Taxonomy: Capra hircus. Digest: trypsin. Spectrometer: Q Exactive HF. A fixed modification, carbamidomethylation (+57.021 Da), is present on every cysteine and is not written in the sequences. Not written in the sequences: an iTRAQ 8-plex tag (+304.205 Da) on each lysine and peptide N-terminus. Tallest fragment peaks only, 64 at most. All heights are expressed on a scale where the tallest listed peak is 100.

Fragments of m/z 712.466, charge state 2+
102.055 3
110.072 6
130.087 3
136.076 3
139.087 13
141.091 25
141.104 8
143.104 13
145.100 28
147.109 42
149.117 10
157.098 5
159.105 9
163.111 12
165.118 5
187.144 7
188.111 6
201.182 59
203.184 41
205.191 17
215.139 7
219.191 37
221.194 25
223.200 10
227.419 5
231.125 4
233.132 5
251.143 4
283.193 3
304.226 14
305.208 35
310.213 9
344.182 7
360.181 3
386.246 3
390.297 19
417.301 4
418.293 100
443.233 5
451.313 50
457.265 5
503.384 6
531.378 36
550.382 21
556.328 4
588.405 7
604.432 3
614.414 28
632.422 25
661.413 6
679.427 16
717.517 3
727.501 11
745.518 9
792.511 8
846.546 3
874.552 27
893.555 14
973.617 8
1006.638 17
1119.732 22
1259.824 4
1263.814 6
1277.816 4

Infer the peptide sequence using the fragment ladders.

The precursor m/z of 712.466 at charge 2+ translates to a neutral mass of 1422.917 Da.

y series | from C-terminus | start H2O + H+ (19.018):
y1 451.313: +432.295 = K(+304.21)
y2 550.382: +99.069 = V
y3 679.427: +129.045 = E
y4 792.511: +113.084 = L/I
y5 893.555: +101.044 = T
y6 1006.638: +113.083 = L/I
Last y -> MH+ (whole peptide): 417.29 = L/I with the terminal +304.21

We read the b series from the N-terminus, starting from a proton (1.007):
b1 418.293: +417.286 = L/I with the terminal +304.21
b2 531.378: +113.085 = L/I
b3 632.422: +101.044 = T
b4 745.518: +113.096 = L/I
b5 874.552: +129.034 = E
b6 973.617: +99.065 = V
How far from the last b ion to MH+ minus water? 432.30 = K(+304.21)

The match is the peptide ILTIEVK. Its calculated mass is 1422.927 Da. Caveat: nothing in these steps tells L from I.

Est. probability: 99%
Assignments: 418.293: b1; 451.313: y1; 531.378: b2; 305.208: whole tag; 614.414: b3-H2O; 874.552: b5; 632.422: b3; 550.382: y2; 390.297: a1; 1006.638: y6; 679.427: y3; 893.555: y5; 727.501: b4-H2O; 745.518: b4; 792.511: y4; 973.617: b6; 215.139: int(LT); 187.144: int(LT-CO); 344.182: int(TIE); 661.413: y3-H2O; 503.384: a2; 457.265: int(LTIE); 604.432: a3; 102.055: imm E; 717.517: a4